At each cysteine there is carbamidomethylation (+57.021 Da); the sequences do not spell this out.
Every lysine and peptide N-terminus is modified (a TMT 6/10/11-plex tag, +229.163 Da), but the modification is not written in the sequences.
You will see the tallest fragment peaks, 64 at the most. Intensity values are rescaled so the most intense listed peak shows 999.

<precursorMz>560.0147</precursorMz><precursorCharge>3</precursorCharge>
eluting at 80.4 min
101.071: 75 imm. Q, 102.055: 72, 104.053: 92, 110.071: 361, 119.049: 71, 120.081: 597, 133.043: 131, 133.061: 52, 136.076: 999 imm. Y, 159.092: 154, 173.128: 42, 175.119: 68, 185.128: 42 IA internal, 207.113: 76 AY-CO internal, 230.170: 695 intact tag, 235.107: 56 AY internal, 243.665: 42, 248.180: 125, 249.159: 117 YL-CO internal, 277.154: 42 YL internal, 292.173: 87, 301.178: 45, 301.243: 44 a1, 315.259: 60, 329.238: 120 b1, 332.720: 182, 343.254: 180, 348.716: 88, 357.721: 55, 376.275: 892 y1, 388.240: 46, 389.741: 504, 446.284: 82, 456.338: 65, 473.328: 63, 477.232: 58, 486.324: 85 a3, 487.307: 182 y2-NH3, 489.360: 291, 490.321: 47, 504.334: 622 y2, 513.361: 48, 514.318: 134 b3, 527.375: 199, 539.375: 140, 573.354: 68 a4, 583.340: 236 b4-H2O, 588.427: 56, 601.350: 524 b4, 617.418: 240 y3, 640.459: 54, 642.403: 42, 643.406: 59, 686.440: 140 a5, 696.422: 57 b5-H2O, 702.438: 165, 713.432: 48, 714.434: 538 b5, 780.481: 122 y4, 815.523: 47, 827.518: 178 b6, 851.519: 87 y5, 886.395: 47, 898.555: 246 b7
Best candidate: VGQSIIAYLQK (0.99)
Modified residues: only the fixed ones
Formula: C72[13C]8H134N16[15N]2O20
Theoretical neutral mass: 1677.0231 Da
Precursor mass error: -0.5 ppm
Matched intensity: 59%
Backbone bonds with an ion: 9 of 10
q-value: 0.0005
Precursor neutral mass: 1677.022 Da
Specificity: one end was not made by the enzyme

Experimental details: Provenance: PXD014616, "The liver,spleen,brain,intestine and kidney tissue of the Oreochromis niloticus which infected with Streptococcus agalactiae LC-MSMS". The sample was prepared from Oreochromis niloticus niloticus. Sample details: fraction: 10. Digested with trypsin. Recorded with HCD fragmentation (instrument: Q Exactive).